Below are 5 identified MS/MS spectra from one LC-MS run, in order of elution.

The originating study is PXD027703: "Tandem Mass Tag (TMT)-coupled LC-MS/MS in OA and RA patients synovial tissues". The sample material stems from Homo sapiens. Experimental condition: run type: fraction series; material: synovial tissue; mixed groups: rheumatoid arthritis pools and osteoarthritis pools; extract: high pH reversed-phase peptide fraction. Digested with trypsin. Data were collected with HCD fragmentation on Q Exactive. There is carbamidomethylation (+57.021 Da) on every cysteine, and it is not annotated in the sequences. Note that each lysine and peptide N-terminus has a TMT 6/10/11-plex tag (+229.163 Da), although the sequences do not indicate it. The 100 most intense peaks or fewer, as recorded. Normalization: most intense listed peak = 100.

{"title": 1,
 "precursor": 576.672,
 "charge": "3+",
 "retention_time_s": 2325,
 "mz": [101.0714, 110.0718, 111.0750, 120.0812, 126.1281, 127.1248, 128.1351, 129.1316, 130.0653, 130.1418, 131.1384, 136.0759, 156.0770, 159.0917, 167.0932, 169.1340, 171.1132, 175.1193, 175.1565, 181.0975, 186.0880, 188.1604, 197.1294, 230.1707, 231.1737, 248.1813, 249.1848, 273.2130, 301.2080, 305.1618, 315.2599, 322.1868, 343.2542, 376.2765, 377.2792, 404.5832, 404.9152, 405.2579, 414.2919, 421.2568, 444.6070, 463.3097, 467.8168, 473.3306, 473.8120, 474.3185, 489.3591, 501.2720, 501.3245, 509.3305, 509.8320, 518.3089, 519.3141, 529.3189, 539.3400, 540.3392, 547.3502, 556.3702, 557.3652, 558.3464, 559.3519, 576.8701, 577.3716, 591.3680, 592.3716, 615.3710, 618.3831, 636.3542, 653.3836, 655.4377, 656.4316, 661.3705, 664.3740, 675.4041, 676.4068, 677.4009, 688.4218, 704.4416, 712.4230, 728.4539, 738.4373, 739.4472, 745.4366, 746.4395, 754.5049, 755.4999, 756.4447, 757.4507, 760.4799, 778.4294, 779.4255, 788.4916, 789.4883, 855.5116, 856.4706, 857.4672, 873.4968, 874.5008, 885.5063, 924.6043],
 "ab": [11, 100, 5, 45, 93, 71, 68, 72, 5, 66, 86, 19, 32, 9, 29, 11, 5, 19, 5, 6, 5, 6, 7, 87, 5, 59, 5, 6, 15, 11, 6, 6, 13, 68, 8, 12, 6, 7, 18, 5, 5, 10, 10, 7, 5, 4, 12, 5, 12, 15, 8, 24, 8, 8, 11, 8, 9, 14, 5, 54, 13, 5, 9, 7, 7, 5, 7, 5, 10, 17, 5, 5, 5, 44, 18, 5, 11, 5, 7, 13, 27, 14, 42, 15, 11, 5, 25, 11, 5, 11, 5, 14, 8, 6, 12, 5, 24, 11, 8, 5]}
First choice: AISGPTVQGGLPVFR
How sure: 0.99
Competing matches: none found
Modifications: only the fixed ones; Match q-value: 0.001; Protein's organism: Homo sapiens
Assignments:
- Q immonium, 101.07
- F immonium, 120.08
- reporter ion, 126.13
- reporter ion, 127.12
- reporter ion, 128.14
- reporter ion, 129.13
- reporter ion, 130.14
- reporter ion, 131.14
- y1, 175.12
- cleaved tag, 230.17
- cleaved tag 13C, 231.17
- a1, 273.21
- b1, 301.21
- y2-NH3, 305.16
- y2, 322.19
- b2, 414.29
- y3, 421.26
- a3, 473.33
- b3, 501.32
- y4, 518.31
- y4 13C, 519.31
- b4, 558.35
- b4 13C, 559.35
- y6, 688.42
- a6, 728.45
- b6-H2O, 738.44
- b6-H2O 13C, 739.45
- y7, 745.44
- y7 13C, 746.44
- b6, 756.44
- b6 13C, 757.45
- b7, 855.51
- y8-NH3, 856.47
- y8-NH3 13C, 857.47
- y8, 873.50
- y8 13C, 874.50

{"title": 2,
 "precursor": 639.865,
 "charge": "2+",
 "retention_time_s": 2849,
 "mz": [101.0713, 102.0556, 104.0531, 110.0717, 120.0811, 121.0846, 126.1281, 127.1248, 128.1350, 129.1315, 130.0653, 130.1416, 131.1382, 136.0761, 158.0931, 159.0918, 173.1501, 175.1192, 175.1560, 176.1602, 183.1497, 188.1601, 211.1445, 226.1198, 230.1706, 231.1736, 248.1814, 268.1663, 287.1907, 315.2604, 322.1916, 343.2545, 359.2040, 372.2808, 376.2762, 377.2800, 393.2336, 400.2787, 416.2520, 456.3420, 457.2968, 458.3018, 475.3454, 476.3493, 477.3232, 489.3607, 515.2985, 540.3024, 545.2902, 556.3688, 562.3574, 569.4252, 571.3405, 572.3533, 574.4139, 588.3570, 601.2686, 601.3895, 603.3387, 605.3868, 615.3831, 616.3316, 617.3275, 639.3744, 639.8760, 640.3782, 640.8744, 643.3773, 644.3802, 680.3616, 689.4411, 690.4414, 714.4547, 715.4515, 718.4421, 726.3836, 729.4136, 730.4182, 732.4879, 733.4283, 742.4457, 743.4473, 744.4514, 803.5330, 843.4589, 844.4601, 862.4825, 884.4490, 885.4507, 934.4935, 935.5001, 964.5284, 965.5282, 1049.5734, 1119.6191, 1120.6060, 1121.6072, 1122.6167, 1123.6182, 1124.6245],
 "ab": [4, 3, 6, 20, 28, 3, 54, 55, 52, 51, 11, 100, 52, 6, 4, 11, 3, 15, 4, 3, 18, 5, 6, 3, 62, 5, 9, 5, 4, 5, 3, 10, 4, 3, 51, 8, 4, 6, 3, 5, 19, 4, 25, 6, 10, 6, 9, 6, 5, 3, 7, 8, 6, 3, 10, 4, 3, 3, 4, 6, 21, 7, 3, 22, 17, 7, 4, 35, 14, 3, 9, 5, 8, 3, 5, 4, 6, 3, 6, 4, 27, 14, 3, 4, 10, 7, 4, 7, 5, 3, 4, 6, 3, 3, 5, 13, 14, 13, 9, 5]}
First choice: WEAINIFR with an M+1 precursor
How sure: 0.85
Competing matches: none found
Modifications: only the fixed ones; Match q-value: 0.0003; Protein's organism: Homo sapiens
Assignments:
- E immonium, 102.06
- F immonium, 120.08
- F immonium 13C, 121.08
- reporter ion, 126.13
- reporter ion, 127.12
- reporter ion, 128.14
- reporter ion, 129.13
- reporter ion, 130.14
- reporter ion, 131.14
- y1-NH3, 158.09
- W immonium, 159.09
- y1, 175.12
- cleaved tag, 230.17
- cleaved tag 13C, 231.17
- y2, 322.19
- b1, 416.25
- b2, 545.29
- b3, 616.33
- b4, 729.41
- b4 13C, 730.42
- y6, 733.43
- b5, 843.46
- b5 13C, 844.46
- y7, 862.48

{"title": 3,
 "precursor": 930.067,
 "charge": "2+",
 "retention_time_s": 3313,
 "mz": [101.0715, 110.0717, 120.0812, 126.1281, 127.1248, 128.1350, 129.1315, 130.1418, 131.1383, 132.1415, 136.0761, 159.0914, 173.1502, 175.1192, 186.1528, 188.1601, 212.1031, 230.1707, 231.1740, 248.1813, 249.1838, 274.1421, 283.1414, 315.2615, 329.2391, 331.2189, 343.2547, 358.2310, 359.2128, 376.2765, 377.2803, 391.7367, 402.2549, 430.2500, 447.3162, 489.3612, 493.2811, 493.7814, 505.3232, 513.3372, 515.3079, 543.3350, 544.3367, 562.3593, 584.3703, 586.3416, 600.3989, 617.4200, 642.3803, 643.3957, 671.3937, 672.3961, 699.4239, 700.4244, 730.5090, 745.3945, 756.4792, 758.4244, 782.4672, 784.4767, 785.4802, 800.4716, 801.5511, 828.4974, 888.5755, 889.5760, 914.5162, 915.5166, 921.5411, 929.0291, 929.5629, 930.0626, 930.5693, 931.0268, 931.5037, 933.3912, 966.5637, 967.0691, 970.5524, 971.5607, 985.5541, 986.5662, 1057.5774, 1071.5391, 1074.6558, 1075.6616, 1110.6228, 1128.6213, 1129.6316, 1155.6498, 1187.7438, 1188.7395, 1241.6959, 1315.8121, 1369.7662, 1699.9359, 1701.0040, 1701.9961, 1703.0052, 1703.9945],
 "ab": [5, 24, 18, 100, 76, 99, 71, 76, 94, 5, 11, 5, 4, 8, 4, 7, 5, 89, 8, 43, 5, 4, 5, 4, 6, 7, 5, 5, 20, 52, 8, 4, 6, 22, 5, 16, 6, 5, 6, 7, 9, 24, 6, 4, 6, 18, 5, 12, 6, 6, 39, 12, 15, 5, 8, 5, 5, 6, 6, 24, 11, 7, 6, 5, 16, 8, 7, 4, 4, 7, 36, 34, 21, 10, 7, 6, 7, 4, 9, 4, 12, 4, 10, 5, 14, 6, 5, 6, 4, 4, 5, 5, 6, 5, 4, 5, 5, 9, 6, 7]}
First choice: EALQLWSALQLK with an M+1 precursor
How sure: 0.99
Competing matches: none found
Modifications: only the fixed ones; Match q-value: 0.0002; Protein's organism: Homo sapiens
Assignments:
- Q immonium, 101.07
- reporter ion, 126.13
- reporter ion, 127.12
- reporter ion, 128.14
- reporter ion, 129.13
- reporter ion, 130.14
- reporter ion, 131.14
- reporter ion 13C, 132.14
- W immonium, 159.09
- cleaved tag, 230.17
- cleaved tag 13C, 231.17
- a1, 331.22
- b1, 359.21
- y1, 376.28
- y1 13C, 377.28
- a2, 402.25
- b2, 430.25
- y2, 489.36
- b3, 543.34
- b3 13C, 544.34
- y3-NH3, 600.40
- y3, 617.42
- a4, 643.40
- b4, 671.39
- b4 13C, 672.40
- y4, 730.51
- a5, 756.48
- b5, 784.48
- b5 13C, 785.48
- y5, 801.55
- y6, 888.58
- y6 13C, 889.58
- p++, 929.56
- p++ 13C, 930.06
- p++ 13C2, 930.57
- b6, 970.55
- b6 13C, 971.56
- b7, 1057.58
- y7, 1074.66
- y7 13C, 1075.66
- b8-H2O, 1110.62
- b8, 1128.62
- b8 13C, 1129.63
- y8, 1187.74
- y8 13C, 1188.74
- b9, 1241.70
- y9, 1315.81
- b10, 1369.77

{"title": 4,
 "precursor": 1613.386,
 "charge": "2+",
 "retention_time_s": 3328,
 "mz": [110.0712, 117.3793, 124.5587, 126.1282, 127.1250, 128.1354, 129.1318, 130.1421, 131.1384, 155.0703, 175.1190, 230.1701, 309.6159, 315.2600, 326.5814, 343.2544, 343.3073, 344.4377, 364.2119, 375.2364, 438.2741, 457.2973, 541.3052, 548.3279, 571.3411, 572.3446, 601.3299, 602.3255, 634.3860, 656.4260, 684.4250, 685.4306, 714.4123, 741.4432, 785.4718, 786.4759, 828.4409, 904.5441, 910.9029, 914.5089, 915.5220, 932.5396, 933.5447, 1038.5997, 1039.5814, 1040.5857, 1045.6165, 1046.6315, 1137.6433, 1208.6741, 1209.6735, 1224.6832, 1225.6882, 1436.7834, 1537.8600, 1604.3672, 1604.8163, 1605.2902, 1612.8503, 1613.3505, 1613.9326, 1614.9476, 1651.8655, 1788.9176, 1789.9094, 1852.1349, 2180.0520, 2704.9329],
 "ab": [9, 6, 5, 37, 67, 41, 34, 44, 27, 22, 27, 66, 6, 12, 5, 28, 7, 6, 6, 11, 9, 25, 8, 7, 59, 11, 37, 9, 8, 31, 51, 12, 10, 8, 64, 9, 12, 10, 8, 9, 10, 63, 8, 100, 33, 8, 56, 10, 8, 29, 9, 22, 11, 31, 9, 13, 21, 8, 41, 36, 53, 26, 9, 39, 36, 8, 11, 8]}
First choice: LNNLTFLYLDHNALESVPLNLPESLR with an M+1 precursor
How sure: 0.98
Competing matches: none found
Modifications: only the fixed ones; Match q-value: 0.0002; Protein's organism: Homo sapiens
Assignments:
- H immonium, 110.07
- reporter ion, 126.13
- reporter ion, 127.13
- reporter ion, 128.14
- reporter ion, 129.13
- reporter ion, 130.14
- reporter ion, 131.14
- y1, 175.12
- cleaved tag, 230.17
- a1, 315.26
- b1, 343.25
- y3, 375.24
- int(PLNL), 438.27
- b2, 457.30
- b3, 571.34
- b3 13C, 572.34
- y5, 601.33
- a4, 656.43
- b4, 684.43
- b4 13C, 685.43
- y6, 714.41
- b5, 785.47
- b5 13C, 786.48
- a6, 904.54
- b6-NH3, 915.52
- b6, 932.54
- b6 13C, 933.54
- y9, 1038.60
- b7, 1045.62
- b8, 1208.67
- b8 13C, 1209.67
- y11, 1224.68
- y11 13C, 1225.69
- b10, 1436.78
- y14, 1537.86
- p-NH3++, 1604.37

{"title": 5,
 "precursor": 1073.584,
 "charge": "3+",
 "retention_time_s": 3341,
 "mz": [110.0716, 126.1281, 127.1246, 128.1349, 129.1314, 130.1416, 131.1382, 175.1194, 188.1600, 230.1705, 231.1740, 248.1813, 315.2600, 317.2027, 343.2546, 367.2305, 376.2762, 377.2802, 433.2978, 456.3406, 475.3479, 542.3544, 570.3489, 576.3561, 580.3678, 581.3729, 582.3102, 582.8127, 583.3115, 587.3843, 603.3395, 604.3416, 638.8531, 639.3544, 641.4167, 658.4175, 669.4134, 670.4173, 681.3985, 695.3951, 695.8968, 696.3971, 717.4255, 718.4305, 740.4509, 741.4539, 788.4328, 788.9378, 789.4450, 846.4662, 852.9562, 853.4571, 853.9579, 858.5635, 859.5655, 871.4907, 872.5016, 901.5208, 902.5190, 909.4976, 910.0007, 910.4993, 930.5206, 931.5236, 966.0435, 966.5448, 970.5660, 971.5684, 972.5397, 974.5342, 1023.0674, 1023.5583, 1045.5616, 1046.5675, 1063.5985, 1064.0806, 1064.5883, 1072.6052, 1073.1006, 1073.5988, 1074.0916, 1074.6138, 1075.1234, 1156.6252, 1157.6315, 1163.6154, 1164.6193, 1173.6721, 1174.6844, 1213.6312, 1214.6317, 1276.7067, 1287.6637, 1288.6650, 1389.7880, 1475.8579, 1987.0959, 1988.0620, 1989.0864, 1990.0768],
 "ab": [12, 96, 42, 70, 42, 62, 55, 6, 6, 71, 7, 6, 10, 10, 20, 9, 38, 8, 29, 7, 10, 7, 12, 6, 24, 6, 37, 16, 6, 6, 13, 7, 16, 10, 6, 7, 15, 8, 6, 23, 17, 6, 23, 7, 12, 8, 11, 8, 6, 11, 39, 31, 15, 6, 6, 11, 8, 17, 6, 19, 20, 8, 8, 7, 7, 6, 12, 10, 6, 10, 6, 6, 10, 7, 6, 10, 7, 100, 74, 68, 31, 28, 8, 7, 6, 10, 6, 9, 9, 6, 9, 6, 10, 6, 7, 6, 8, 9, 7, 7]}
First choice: SMGGKEDLIWELLNQAQEHFGK with an M+1 precursor
How sure: 0.99
Competing matches: none found
Modifications: only the fixed ones; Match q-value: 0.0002; Protein's organism: Homo sapiens
Assignments:
- H immonium, 110.07
- reporter ion, 126.13
- reporter ion, 127.12
- reporter ion, 128.13
- reporter ion, 129.13
- reporter ion, 130.14
- reporter ion, 131.14
- cleaved tag, 230.17
- cleaved tag 13C, 231.17
- b1, 317.20
- y1, 376.28
- y1 13C, 377.28
- y2, 433.30
- y3, 580.37
- y3 13C, 581.37
- b7++, 582.31
- b7++ 13C, 582.81
- b7++ 13C2, 583.31
- b8++, 638.85
- b8++ 13C, 639.35
- b9++, 695.40
- b9++ 13C, 695.90
- b9++ 13C2, 696.40
- y4, 717.43
- y4 13C, 718.43
- b10++, 788.43
- b10++ 13C, 788.94
- b10++ 13C2, 789.45
- y5, 846.47
- b11++, 852.96
- b11++ 13C, 853.46
- b11++ 13C2, 853.96
- b5-H2O, 901.52
- b5-H2O 13C, 902.52
- b12++, 909.50
- b12++ 13C, 910.00
- b12++ 13C2, 910.50
- b13++, 966.04
- b13++ 13C, 966.54
- y6, 974.53
- b14++, 1023.07
- y7, 1045.56
- y7 13C, 1046.57
- b7, 1163.62
- b7 13C, 1164.62
- b8, 1276.71
- y9, 1287.66
- y9 13C, 1288.67
- b9, 1389.79